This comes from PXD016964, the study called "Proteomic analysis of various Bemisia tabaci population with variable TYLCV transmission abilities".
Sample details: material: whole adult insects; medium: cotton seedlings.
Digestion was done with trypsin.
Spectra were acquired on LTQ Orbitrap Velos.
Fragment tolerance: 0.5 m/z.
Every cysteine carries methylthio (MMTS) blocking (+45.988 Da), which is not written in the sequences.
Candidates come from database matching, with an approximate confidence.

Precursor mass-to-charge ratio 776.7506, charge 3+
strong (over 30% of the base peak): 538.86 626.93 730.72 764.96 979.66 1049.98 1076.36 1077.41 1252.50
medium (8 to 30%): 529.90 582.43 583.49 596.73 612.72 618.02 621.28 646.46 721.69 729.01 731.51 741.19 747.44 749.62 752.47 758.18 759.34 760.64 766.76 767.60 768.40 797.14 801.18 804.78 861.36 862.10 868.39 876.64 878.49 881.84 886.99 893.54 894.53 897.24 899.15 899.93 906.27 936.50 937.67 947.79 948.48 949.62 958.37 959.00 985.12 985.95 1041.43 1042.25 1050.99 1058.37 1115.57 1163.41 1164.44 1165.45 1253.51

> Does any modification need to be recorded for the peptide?
No.

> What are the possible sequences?
VKGQPINMPSLSPTMTEGTIVK, secure

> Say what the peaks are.
y6 646.46, y7 +T 747.44, y8 +M 878.49, y9 +T 979.66, y10 +P 1076.36, y10++ 538.86, y11 +S 1163.41, y11++ 582.43, y14++ +PSL 730.72, y18++ 958.37, b8 868.39, b11 +PSL 1165.45, b12 +S 1252.50, b12++ 626.93, b17++ 906.27, y8-NH3 861.36, y10 isotope 1077.41, y11 isotope 1164.44, b12 isotope 1253.51

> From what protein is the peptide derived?
Dihydrolipoamide acetyltransferase component of pyruvate dehydrogenase complex (BEMITA_LOCUS6064, A0A9P0F0P6), residues 41 to 62; it is shared, with other genes numbering 1.

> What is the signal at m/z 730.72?
Peak at m/z 730.72, assigned y14++: the last 14 residues (PSLSPTMTEGTIVK), charge 2+.